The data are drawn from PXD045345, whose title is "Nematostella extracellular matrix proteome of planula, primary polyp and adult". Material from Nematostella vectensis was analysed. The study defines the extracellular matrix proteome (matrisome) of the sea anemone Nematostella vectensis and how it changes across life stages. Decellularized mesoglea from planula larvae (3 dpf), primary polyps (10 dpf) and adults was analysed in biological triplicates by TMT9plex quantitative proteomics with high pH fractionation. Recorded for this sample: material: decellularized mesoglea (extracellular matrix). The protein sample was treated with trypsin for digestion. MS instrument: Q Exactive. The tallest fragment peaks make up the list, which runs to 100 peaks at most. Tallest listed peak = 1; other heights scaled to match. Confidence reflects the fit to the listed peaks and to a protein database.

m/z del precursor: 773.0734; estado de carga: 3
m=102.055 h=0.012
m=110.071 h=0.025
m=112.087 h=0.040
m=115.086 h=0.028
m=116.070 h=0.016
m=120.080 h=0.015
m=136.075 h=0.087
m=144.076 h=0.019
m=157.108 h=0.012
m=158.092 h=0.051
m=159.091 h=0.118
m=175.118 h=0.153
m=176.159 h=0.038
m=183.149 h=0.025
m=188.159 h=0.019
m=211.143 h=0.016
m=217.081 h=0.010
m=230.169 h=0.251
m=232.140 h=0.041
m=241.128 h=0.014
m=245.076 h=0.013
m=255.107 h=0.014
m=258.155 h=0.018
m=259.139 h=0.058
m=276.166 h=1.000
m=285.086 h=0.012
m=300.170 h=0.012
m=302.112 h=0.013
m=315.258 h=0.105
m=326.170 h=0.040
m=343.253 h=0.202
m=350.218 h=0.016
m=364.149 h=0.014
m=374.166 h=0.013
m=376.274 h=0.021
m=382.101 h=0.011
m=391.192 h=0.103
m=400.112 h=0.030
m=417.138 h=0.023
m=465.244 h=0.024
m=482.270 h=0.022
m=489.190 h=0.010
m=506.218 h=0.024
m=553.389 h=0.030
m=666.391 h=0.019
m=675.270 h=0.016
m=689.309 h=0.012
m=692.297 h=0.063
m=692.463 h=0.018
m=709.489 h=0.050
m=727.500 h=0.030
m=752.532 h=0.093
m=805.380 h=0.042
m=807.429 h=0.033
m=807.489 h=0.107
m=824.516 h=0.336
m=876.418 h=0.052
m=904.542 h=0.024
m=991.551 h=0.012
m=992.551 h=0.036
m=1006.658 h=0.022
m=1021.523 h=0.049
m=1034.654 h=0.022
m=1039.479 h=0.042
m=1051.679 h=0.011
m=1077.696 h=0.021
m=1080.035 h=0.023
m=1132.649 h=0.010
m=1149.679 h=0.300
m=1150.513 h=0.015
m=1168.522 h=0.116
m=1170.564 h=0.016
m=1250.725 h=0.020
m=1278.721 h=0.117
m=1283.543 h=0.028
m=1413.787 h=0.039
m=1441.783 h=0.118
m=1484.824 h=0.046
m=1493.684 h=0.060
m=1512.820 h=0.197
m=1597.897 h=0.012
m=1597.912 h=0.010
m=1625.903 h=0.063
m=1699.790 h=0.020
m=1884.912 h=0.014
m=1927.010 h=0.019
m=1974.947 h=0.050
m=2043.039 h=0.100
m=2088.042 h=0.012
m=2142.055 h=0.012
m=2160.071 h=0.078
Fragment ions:
276.166 → y2
824.516 → b5
1149.679 → b8
230.169 → intact tag
343.253 → b1
1512.820 → b11
175.118 → y1
1441.783 → b10
159.091 → Imm-W
1278.721 → b9
1168.522 → y9
807.489 → b5-NH3
315.258 → a1
391.192 → y3
136.075 → Imm-Y
692.297 → y5
1625.903 → b12
1493.684 → y12
259.139 → y2-NH3
876.418 → y7
158.092 → y1-NH3
1974.947 → y16
709.489 → b4
1021.523 → b15²⁺
1484.824 → a11
1039.479 → y8
805.380 → y6
112.087 → Imm-R-NH3
326.170 → internal-DPL
1413.787 → a10
553.389 → b3
1283.543 → y10
183.149 → internal-PL-CO
904.542 → b6-NH3
506.218 → y4
417.138 → internal-WDD
1006.658 → a7
482.270 → internal-PLRD
1034.654 → b7
1250.725 → a9
1927.010 → b14
692.463 → b4-NH3
258.155 → y2-H2O
211.143 → internal-PL
675.270 → y5-NH3
1150.513 → y9-H2O
364.149 → internal-EYA
374.166 → y3-NH3
245.076 → internal-DE
302.112 → internal-WD
689.309 → internal-PLDEYA
300.170 → internal-IW
157.108 → y1-H2O
102.055 → Imm-E
217.081 → internal-DT
1132.649 → b8-NH3
1597.912 → a12
489.190 → y4-NH3
Putative peptide: [+229.1629]-LPLRDPLDEYAIWDDTR (very high)
Mods: a TMT 6/10/11-plex tag on the N-terminus | Formula: C102[13C]4H162N25[15N]O32 | Monoisotopic mass: 2316.1953 Da | Error: +1.3 ppm | Explained intensity: 84% | Protein match: TLDc domain-containing protein (NEMVEDRAFT_v1g224850, A7TBG0) | Location: 27-43 | Organism: Nematostella vectensis | Neutral mass: 2316.198 Da